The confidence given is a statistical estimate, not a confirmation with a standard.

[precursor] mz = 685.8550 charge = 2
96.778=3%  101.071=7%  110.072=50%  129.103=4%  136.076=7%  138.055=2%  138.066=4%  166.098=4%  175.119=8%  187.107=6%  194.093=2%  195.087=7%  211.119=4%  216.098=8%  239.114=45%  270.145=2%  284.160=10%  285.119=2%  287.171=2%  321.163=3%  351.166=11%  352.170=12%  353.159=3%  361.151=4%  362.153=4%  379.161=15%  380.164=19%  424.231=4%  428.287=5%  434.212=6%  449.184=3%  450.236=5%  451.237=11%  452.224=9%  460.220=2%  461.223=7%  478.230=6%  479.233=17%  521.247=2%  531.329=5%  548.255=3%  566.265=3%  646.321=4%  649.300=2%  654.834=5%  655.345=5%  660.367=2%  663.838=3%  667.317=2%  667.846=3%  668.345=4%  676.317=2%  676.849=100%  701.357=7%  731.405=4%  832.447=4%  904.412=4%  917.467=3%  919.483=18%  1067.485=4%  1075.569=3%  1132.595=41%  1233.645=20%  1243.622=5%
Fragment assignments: {"175.12": "y1", "531.33": "y5", "660.37": "y6", "731.41": "y7", "832.45": "y8", "919.48": "y9", "1075.57": "y11", "1132.60": "y12", "1233.65": "y13", "239.11": "b2", "353.16": "b4", "452.22": "b5", "451.24": "y9-H2O^2", "434.21": "b5-H2O", "521.25": "b6-H2O", "211.12": "a2", "424.23": "a5", "676.85": "precursor-H2O^2", "187.11": "internal VS", "216.10": "internal TGG", "110.07": "immonium H"}
Sequence: HTGGVSTAETGVVR
Assignment confidence: high
Also possible: -
Elemental formula: C56H95N19O21
Error: +0.3 ppm
Intensity explained: 60%
Backbone bonds with an ion: 10 of 13
Measured neutral mass: 1369.695 Da
Residues the ladder does not order: T10-V13

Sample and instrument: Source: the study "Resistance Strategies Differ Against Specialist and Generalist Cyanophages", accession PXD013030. The sample: organism: Synechococcus; treatment: cyanophage infection. Digest: trypsin. Fragment spectra were generated by HCD and measured on Q Exactive.